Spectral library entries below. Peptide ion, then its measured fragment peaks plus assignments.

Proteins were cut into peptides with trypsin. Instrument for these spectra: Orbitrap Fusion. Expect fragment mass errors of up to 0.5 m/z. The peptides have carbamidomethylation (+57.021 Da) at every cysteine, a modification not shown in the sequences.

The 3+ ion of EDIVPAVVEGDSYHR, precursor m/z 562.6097
136.1, 24 Imm-Y / 143.1, 30
145.1, 37 / 157.1, 29 y1-H2O
169.1, 59 / 171.1, 34
173.1, 39 / 175.1, 38 y1
185.2, 33 / 199.1, 25
245.1, 37 b2 / 268.2, 52
312.2, 30 y2 / 358.2, 33 b3
417.3, 31 / 530.4, 68
531.3, 31 / 549.3, 42
615.3, 100 y11^2 / 615.7, 60
616.2, 31 / 629.4, 64
719.3, 28 / 719.8, 48
720.3, 26 / 734.3, 62 y6
749.4, 28 / 752.3, 39
759.3, 24 / 793.4, 28
863.4, 70 y7 / 864.3, 64
865.3, 36 / 935.4, 37
942.4, 33 / 943.5, 33
952.4, 42 b9 / 962.4, 61 y8
963.4, 30 y8 isotope / 1061.4, 29 y9
Posterior probability: 99%

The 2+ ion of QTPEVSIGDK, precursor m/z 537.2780
129.1, 6 y1-H2O / 130.0, 4
140.0, 7 / 147.1, 9 y1
157.1, 5 / 184.0, 17
185.1, 24 / 186.1, 4
199.1, 6 / 202.1, 17 a2
212.1, 24 b2-H2O / 213.1, 10
227.1, 13 / 230.1, 21 b2
282.0, 3 / 299.1, 3 a3
319.1, 10 y3 / 326.1, 5
413.7, 5 y8-H2O^2 / 414.2, 4 y4-H2O
422.7, 69 y8^2 / 423.2, 39
423.7, 7 / 432.3, 7 y4
438.1, 4 b4-H2O / 439.0, 6 b4-NH3
519.3, 38 y5 / 519.7, 12
520.2, 11 / 528.2, 46 p-H2O^2
528.7, 25 / 529.2, 7
618.3, 19 y6 / 619.3, 8 y6 isotope
698.2, 6 / 747.3, 16 y7
748.3, 6 y7 isotope / 844.4, 100 y8
845.4, 52 y8 isotope / 846.4, 7
Posterior probability: 99%

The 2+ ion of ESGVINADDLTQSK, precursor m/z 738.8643
129.1, 15 y1-H2O / 147.0, 8 y1
199.1, 7 b2-H2O / 228.1, 8
234.1, 11 y2 / 244.1, 9
256.1, 7 b3-H2O / 274.1, 20 b3
327.1, 35 / 328.1, 9
345.1, 31 a4 or y3-NH3 / 355.1, 32 b4-H2O
362.1, 8 y3 / 373.1, 25 b4
440.2, 9 / 458.2, 14 a5
463.2, 21 y4 / 553.3, 7 y10^2
576.3, 12 y5 / 621.4, 7
654.3, 9 b7-NH3 / 691.3, 14 y6
721.2, 7 / 729.3, 8
729.7, 8 p-H2O^2 / 730.3, 9
759.2, 7 / 806.4, 25 y7
807.4, 7 y7 isotope / 877.3, 38 y8
878.3, 10 y8 isotope / 887.4, 7
974.3, 7 y9-NH3 / 991.4, 100 y9
992.4, 39 y9 isotope / 993.3, 7
1087.5, 10 y10-NH3 or a11 / 1104.5, 67 y10
1105.5, 33 y10 isotope / 1115.5, 7 b11
Posterior probability: 99%

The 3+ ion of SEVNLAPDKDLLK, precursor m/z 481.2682
120.2, 18 / 126.1, 16
129.1, 27 y1-H2O / 130.1, 21
136.1, 28 / 147.1, 36 y1
154.1, 17 / 159.1, 23
171.1, 31 / 175.1, 23
183.1, 17 / 185.2, 17
187.2, 28 y3^2 / 189.2, 82 a2
199.1, 22 b2-H2O / 200.2, 28
201.2, 23 / 214.2, 44
215.2, 24 / 217.1, 72 b2
228.2, 26 / 299.2, 18
327.2, 31 / 414.8, 31 y7^2
415.3, 23 / 450.2, 21 y8^2
473.3, 17 / 530.2, 18
563.8, 23 y10^2 / 569.3, 20
613.4, 39 y11^2 / 613.8, 25
614.3, 19 / 616.4, 17 y5
682.3, 24 / 748.4, 23
828.4, 100 y7 / 829.4, 53 y7 isotope
899.5, 37 y8 / 900.4, 21 y8 isotope
Posterior probability: 99%

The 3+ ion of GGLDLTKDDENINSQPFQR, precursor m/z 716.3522
166.1, 17 / 175.1, 11 y1
228.1, 13 b3 / 229.1, 8
230.2, 8 / 244.1, 7
247.1, 9 / 274.1, 12 y4^2
343.2, 12 b4 / 428.3, 14 a5
547.3, 100 y4 / 548.3, 31 y4 isotope
557.3, 8 b6 / 636.3, 8 b12^2
667.3, 7 b7-H2O / 675.3, 16 y5
676.3, 9 / 684.3, 7 b13-H2O^2
684.8, 9 / 685.3, 9 b7 or b13-NH3^2
761.4, 8 / 762.4, 42 y6
763.3, 14 y6 isotope / 816.3, 7
859.4, 14 y7-NH3 / 860.3, 9 y7-NH3 isotope
876.4, 66 y7 / 877.4, 31 y7 isotope
878.4, 10 / 915.4, 7 b9
924.4, 9 / 1026.5, 8 b10-H2O
1044.4, 16 b10 / 1045.4, 11
1158.4, 35 b11 / 1159.4, 22 b11 isotope
1185.5, 19 / 1186.5, 20
1187.5, 8 / 1271.5, 8 b12
Posterior probability: 99%